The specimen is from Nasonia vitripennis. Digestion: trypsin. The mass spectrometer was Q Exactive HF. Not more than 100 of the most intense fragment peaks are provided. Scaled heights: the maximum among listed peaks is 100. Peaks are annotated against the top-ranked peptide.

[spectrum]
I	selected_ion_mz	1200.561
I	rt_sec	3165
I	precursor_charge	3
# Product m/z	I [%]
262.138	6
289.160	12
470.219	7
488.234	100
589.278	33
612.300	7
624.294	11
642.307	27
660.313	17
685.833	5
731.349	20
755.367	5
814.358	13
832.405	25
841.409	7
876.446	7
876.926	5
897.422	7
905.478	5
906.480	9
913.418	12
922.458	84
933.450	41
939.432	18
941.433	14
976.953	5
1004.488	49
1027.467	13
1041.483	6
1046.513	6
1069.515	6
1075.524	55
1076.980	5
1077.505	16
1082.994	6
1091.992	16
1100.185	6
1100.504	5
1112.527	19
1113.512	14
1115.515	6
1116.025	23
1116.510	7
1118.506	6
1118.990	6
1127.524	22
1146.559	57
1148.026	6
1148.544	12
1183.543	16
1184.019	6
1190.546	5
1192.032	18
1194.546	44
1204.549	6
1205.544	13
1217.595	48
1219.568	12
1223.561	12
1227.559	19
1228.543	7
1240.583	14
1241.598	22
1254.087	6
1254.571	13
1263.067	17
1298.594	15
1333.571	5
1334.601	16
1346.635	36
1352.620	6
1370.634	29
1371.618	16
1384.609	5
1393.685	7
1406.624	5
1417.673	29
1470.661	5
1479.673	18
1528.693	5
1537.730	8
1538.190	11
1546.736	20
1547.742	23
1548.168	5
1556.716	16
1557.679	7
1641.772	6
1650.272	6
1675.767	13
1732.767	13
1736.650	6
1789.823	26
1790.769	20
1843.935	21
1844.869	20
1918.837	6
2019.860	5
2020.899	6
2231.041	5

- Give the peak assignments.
  262.138 (y2+); 470.219 (y4-H2O+); 488.234 (y4+); 589.278 (y5+); 612.300 (b12-H2O++); 624.294 (b6-H2O+); 642.307 (b6+); 660.313 (y6+); 685.833 (b13++); 731.349 (y7+); 814.358 (b8+); 832.405 (y8+); 841.409 (b16++); 897.422 (b17-NH3++); 913.418 (b9+); 933.450 (y9+); 1004.488 (y10+); 1027.467 (b20++); 1075.524 (y11+); 1082.994 (b21-H2O++); 1091.992 (b21++); 1100.185 (y33+++); 1115.515 (y23++); 1118.506 (b22-H2O++); 1118.990 (b22-NH3++); 1127.524 (b22++); 1146.559 (y12+); 1183.543 (b23-NH3++); 1192.032 (b23++); 1194.546 (parent-H2O+++); 1217.595 (y13+); 1223.561 (b12-H2O+); 1227.559 (b24++); 1241.598 (b12+); 1254.087 (b25-H2O++); 1254.571 (b25-NH3++); 1263.067 (b25++); 1298.594 (b26++); 1346.635 (y14+); 1352.620 (b13-H2O+); 1370.634 (b13+); 1384.609 (b28++); 1393.685 (y28++); 1417.673 (y15+); 1470.661 (b30++); 1479.673 (y30++); 1528.693 (y16-H2O+); 1546.736 (y16+); 1547.742 (b32-H2O++); 1556.716 (b32++); 1675.767 (y17+); 1732.767 (y18+); 1789.823 (y19+); 1918.837 (y20+); 2019.860 (y21+)

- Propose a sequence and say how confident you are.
  EATPKN[Deamidated]GDVAKEEPLTEGGEEAEAAAATTAATPEDK (prob. 90%)